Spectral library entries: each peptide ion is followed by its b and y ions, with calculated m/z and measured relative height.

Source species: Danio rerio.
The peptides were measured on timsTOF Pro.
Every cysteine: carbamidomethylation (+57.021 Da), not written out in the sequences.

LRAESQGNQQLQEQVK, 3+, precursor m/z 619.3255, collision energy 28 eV
246.181 4 y2
270.192 12 b2
279.156 4 b5²⁺
341.230 15 b3
343.185 22 b6²⁺
371.696 25 b7²⁺
372.716 49 y6²⁺
374.240 31 y3
428.717 32 b8²⁺
436.745 24 y7²⁺
470.272 28 b4
492.746 62 b9²⁺
500.775 21 y8²⁺
503.282 40 y4
556.776 57 b10²⁺
557.304 43 b5
557.796 22 y9²⁺
586.307 39 y10²⁺
613.318 4 b11²⁺
631.341 100 y5
650.336 5 y11²⁺
677.347 5 b12²⁺
685.363 48 b6
693.852 30 y12²⁺
741.868 26 b13²⁺
742.384 25 b7
744.425 60 y6
805.898 6 b14²⁺
855.432 5 b15²⁺
856.427 36 b8
872.484 31 y7
984.486 6 b9
1000.542 18 y8
1112.544 20 b10
1171.607 15 y10
1225.628 4 b11

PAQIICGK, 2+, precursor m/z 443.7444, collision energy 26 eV
204.134 22 y2
297.156 61 b3
364.165 100 y3
410.240 21 b4
477.249 76 y4
590.333 54 y5
683.354 5 b6
718.392 8 y6
789.429 10 y7

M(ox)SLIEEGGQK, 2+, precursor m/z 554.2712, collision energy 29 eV
235.075 55 b2
332.193 31 y3
348.159 50 b3
389.214 57 y4
461.243 84 b4
518.257 53 y5
590.285 39 b5
647.299 88 y6
760.384 100 y7
873.468 46 y8
960.500 21 y9
961.430 9 b9

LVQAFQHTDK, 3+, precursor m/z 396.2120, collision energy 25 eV
262.140 57 y2
314.656 31 y5²⁺
341.218 10 b3
363.187 80 y3
388.190 69 y6²⁺
423.709 75 y7²⁺
500.246 100 y4
520.762 73 b9²⁺
537.272 51 y9²⁺
559.324 45 b5
628.305 44 y5
775.373 36 y6
846.410 38 y7
974.469 23 y8

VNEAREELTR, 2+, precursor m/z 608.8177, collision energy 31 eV
214.119 68 b2
276.167 44 y2
343.161 41 b3
389.251 72 y3
518.293 28 y4
570.299 100 b5
647.336 12 y5
699.342 35 b6
828.385 92 b7
941.469 58 b8
1042.516 15 b9

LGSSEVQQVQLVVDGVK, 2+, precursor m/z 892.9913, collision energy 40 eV
246.181 17 y2
258.145 16 b3
303.203 69 y3
345.177 15 b4
418.230 52 y4
474.219 65 b5
517.298 2 y5
573.288 61 b6
616.366 100 y6
701.346 2 b7
729.451 19 y7
829.405 37 b8
857.509 24 y8
928.473 67 b9
956.578 2 y9
1056.532 9 b10
1084.636 7 y10
1169.616 13 b11
1212.695 11 y11
1268.684 2 b12
1311.763 13 y12
1367.753 8 b13
1440.806 11 y13
1482.780 10 b14
1527.838 7 y14
1614.870 2 y15
1638.870 7 b16